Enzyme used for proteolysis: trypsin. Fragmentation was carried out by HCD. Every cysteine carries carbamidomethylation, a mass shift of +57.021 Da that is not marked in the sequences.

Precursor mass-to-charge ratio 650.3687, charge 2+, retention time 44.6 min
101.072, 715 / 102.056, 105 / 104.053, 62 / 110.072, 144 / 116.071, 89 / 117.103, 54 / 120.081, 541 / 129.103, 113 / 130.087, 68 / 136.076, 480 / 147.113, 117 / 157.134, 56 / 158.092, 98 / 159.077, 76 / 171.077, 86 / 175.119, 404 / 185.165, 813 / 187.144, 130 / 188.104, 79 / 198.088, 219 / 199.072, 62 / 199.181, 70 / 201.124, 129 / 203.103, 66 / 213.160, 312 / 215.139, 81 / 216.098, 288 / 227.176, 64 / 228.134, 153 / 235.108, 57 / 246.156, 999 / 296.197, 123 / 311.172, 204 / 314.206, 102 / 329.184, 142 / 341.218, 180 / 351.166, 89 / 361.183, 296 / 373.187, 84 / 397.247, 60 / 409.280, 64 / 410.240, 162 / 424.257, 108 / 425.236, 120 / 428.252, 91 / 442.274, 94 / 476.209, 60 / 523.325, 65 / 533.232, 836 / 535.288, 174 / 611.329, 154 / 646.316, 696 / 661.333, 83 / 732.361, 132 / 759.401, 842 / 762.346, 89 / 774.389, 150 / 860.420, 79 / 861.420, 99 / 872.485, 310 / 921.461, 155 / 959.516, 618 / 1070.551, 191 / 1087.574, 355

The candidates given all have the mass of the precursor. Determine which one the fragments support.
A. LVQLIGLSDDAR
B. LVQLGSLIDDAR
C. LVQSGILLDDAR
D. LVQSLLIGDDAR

Answer: D

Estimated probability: 99%
Ion assignments:
y1+ 175.12
y2+ 246.16
y3+ 361.18
y4+ 476.21
y5+ 533.23
y6+ 646.32
y7+ 759.40
y8+ 872.49
y9+ 959.52
y10+ 1087.57
b2+ 213.16
b3+ 341.22
b4+ 428.25
y1-NH3+ 158.09
y10-NH3+ 1070.55
y10-H2O++ 535.29
b4-H2O+ 410.24
b5-H2O+ 523.33
a2+ 185.17
int QS-CO 188.10
int QS-H2O 198.09
int LL-CO 199.18
int SL 201.12
int QS 216.10
int LL 227.18
int VQ 228.13
int SLL-H2O 296.20
int QSL-H2O 311.17
int SLL 314.21
int QSL 329.18
imm Q 101.07